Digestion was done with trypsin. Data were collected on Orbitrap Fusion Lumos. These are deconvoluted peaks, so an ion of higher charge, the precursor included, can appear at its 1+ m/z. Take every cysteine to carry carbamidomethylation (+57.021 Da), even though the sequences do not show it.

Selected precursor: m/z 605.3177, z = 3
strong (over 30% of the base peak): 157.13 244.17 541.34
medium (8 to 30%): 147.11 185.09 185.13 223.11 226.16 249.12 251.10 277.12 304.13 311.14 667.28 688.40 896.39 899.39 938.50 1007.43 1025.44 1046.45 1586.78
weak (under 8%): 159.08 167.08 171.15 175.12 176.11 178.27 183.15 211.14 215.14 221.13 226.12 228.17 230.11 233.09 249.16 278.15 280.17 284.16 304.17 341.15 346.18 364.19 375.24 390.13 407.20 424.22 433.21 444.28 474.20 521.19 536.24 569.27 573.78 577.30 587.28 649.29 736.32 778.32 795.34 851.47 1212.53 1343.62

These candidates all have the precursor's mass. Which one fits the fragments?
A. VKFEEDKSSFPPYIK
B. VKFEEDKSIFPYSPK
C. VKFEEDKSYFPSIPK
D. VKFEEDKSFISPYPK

Answer: C, VKFEEDKSYFPSIPK.

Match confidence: confident, 99%
Fragment matches: 244.17 is y2+; 541.34 is y5+; 147.11 is y1+; 226.16 is y2-H2O+; 938.50 is y8+; 1586.78 is y13+; 688.40 is y6+; 228.17 is b2+; 211.14 is b2-NH3+; 521.19 is int FEED; 851.47 is y7+; 375.24 is b3+; 444.28 is y4+